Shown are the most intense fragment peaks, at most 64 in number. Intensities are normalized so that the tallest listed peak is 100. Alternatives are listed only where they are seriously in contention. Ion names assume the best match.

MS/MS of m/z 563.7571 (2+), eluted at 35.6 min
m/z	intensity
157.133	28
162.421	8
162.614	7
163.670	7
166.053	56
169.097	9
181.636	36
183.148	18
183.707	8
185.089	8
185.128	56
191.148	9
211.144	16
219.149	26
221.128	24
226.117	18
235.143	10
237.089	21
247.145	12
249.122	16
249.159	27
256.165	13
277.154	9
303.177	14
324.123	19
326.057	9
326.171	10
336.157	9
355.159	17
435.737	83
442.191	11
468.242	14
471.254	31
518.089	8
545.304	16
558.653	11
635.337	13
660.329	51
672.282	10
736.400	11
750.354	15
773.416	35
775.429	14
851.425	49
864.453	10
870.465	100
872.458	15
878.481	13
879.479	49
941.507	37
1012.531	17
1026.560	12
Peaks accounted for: {"166.053": "y1", "221.128": "a2", "237.089": "y2", "249.122": "b2", "324.123": "y3", "336.157": "b3"}
Putative IDs:
1. TFSPQEISAM(+15.99) [65%]
2. other [35%]
Measured neutral mass: 1125.500 Da

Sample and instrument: Taxon: Saccharomyces cerevisiae. The enzyme used for digestion was trypsin. Fragmentation was carried out by HCD, with Orbitrap Eclipse as the instrument.